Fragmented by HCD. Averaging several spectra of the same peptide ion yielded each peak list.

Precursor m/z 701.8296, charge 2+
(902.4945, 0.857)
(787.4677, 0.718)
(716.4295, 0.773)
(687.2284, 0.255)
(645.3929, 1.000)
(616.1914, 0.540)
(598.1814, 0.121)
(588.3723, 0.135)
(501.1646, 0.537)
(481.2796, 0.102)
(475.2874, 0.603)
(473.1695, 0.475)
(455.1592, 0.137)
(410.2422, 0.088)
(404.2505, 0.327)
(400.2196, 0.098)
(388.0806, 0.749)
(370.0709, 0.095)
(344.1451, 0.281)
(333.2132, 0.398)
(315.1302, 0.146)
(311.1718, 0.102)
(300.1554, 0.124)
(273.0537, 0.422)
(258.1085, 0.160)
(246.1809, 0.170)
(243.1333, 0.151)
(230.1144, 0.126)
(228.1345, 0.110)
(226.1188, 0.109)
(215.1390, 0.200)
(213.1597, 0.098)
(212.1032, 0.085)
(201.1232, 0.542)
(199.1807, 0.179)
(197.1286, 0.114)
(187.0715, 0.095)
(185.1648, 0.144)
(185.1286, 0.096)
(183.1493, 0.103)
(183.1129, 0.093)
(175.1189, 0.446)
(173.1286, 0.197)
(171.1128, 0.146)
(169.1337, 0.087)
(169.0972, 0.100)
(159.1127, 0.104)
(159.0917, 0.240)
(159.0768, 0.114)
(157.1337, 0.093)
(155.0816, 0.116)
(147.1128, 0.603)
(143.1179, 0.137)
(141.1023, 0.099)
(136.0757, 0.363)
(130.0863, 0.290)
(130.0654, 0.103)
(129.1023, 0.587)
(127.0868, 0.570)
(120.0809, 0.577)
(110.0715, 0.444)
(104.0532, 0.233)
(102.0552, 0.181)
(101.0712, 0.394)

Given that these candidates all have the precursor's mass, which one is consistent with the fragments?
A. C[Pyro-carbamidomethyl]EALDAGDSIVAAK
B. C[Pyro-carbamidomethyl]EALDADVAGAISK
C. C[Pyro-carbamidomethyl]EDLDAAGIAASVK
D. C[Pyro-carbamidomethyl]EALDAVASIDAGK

Option C.

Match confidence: very strong
Ion assignments: 147.1128 -> y1, 246.1809 -> y2, 333.2132 -> y3, 404.2505 -> y4, 475.2874 -> y5, 588.3723 -> y6, 645.3929 -> y7, 716.4295 -> y8, 787.4677 -> y9, 902.4945 -> y10, 273.0537 -> b2, 388.0806 -> b3, 501.1646 -> b4, 616.1914 -> b5, 687.2284 -> b6, 129.1023 -> y1-H2O, 130.0863 -> y1-NH3, 370.0709 -> b3-H2O, 598.1814 -> b5-H2O, 473.1695 -> a4, 143.1179 -> int GI-CO, 157.1337 -> int IA-CO, 159.0768 -> int AS, 171.1128 -> int GI, 185.1286 -> int IA, 187.0715 -> int DA, 212.1032 -> int AAS-H2O, 230.1144 -> int AAS, 258.1085 -> int DAA, 300.1554 -> int LDA, 315.1302 -> int DAAG, 344.1451 -> int DLD, 102.0552 -> immonium E